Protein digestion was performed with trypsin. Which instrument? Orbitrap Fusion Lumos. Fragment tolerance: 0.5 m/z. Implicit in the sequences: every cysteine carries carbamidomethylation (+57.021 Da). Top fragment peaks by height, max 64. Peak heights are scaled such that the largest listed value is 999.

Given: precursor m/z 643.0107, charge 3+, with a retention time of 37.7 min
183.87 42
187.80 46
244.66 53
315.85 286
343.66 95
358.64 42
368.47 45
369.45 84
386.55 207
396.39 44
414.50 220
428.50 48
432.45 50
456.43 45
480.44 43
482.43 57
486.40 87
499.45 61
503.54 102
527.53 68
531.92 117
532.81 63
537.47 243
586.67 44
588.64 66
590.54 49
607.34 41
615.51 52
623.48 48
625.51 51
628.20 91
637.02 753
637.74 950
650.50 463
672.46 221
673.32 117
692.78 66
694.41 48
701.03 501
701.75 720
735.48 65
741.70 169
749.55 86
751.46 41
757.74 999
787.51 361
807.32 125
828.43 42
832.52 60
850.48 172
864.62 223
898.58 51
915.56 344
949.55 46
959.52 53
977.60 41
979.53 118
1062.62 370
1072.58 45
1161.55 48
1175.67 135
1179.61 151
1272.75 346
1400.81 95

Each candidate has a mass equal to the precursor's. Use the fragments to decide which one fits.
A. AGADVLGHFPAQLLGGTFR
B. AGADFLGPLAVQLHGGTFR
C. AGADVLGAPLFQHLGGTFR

(C)
Matched b and y ions: 11 for A, 6 for B and 19 for C.

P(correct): 0.99
Assigned peaks: 480.44 = y4 | 537.47 = y5 | 650.50 = y6 | 787.51 = y7 | 915.56 = y8 | 1062.62 = y9 | 531.92 = y9++ | 1175.67 = y10 | 588.64 = y10++ | 1272.75 = y11 | 637.02 = y11++ | 672.46 = y12++ | 1400.81 = y13 | 701.03 = y13++ | 757.74 = y14++ | 807.32 = y15++ | 864.62 = y16++ | 898.58 = y8-NH3